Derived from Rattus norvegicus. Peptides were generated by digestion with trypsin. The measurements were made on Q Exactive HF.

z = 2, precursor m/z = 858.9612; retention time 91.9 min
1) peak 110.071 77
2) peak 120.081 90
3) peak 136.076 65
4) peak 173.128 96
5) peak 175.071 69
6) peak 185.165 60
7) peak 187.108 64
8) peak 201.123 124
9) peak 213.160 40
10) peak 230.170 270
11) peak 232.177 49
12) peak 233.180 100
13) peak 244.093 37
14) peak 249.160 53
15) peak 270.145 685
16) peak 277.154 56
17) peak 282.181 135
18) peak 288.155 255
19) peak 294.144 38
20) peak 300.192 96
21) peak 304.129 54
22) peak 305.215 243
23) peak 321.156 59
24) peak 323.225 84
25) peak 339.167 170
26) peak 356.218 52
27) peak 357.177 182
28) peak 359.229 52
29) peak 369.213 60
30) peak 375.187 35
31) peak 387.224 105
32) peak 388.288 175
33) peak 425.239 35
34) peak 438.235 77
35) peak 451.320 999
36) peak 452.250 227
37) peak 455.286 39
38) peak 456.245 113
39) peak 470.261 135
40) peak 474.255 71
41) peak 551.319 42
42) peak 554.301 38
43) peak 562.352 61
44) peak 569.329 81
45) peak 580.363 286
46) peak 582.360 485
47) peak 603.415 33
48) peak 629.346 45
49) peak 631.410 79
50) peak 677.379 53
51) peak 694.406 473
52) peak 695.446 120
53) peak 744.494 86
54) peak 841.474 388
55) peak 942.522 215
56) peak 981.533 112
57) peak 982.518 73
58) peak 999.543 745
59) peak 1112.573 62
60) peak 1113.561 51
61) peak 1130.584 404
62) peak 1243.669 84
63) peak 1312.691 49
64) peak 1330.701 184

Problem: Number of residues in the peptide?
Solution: 13 amino acid residues.

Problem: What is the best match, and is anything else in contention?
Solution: SSLVSLMGTFNEK(+304.21)
Reliability: secure, 99%

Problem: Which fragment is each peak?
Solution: {"y1+": 451.320, "y2+": 580.363, "y3+": 694.406, "y4+": 841.474, "y5+": 942.522, "y6+": 999.543, "y7+": 1130.584, "y8+": 1243.669, "y9+": 1330.701, "b2+": 175.071, "b3+": 288.155, "b4+": 387.224, "b5+": 474.255, "y2-H2O+": 562.352, "y3-NH3+": 677.379, "y6-H2O+": 981.533, "y6-NH3+": 982.518, "y7-H2O+": 1112.573, "y7-NH3+": 1113.561, "y9-H2O+": 1312.691, "b3-H2O+": 270.145, "b4-H2O+": 369.213, "b5-H2O+": 456.245, "b6-H2O+": 569.329, "a4+": 359.229, "internal-SL-CO": 173.128, "internal-LV-CO": 185.165, "internal-VS": 187.108, "internal-SL": 201.123, "internal-LV": 213.160, "internal-NE": 244.093, "internal-SLV-H2O": 282.181, "internal-SLV": 300.192, "imm F": 120.081, "cleaved tag": 305.215}